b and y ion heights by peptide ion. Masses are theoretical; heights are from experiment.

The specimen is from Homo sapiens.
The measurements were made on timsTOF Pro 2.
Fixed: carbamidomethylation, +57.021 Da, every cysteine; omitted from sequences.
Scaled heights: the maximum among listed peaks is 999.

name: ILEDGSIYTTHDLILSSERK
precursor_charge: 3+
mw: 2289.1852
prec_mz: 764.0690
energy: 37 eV
mz_array: [227.175, 303.214, 432.257, 471.245, 519.289, 599.333, 606.321, 615.298, 673.317, 719.405, 781.912, 786.401, 832.489, 881.970, 910.481, 945.573, 967.995, 1032.516, 1060.600, 1089.058, 1197.659, 1298.706, 1345.627, 1399.754]
intensity_array: [577, 525, 414, 296, 340, 496, 474, 348, 348, 407, 740, 141, 414, 570, 969, 333, 637, 999, 459, 599, 311, 303, 318, 540]
annotation: ["b2", "y2", "y3", "b4", "y4", "y10++", "y5", "b6", "b12++", "y6", "y13++", "b14++", "y7", "y15++", "y16++", "y8", "y17++", "y18++", "y9", "y19++", "y10", "y11", "b12", "y12"]

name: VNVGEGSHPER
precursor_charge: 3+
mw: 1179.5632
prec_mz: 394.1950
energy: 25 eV
mz_array: [214.119, 304.162, 313.156, 341.667, 401.214, 406.188, 434.699, 439.212, 484.233, 538.273, 541.255, 625.305, 643.305, 682.327, 811.369, 868.391]
intensity_array: [295, 224, 247, 457, 466, 509, 999, 271, 514, 152, 357, 400, 357, 471, 171, 599]
annotation: ["b2", "y2", "y5++", "y6++", "y3", "y7++", "y8++", "b9++", "y9++", "y4", "y10++", "y5", "b7", "y6", "y7", "y8"]

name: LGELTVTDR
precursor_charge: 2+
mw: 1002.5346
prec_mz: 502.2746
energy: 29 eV
mz_array: [290.146, 300.155, 391.194, 413.239, 490.262, 591.310, 704.394, 833.436, 890.458]
intensity_array: [357, 238, 369, 458, 369, 595, 428, 303, 999]
annotation: ["y2", "b3", "y3", "b4", "y4", "y5", "y6", "y7", "y8"]

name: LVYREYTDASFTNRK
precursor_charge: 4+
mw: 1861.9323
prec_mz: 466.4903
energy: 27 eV
mz_array: [259.656, 303.214, 331.187, 333.190, 412.225, 417.257, 518.305, 520.262, 520.756, 532.324, 661.367, 665.373, 744.365, 752.405, 823.442, 825.897, 938.469]
intensity_array: [990, 309, 500, 436, 999, 518, 899, 745, 736, 718, 463, 481, 363, 881, 272, 554, 236]
annotation: ["y4++", "y2", "b5++", "y5++", "y7++", "y3", "y4", "y9++", "b8++", "b4", "b5", "y5", "y12++", "y6", "y7", "y13++", "y8"]

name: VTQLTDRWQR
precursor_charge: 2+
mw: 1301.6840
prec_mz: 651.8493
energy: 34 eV
mz_array: [329.182, 489.257, 645.358, 658.341, 760.385, 814.442, 1128.580, 1203.623]
intensity_array: [823, 999, 808, 970, 588, 661, 147, 470]
annotation: ["b3", "y3", "y4", "b6", "y5", "b7", "b9", "y9"]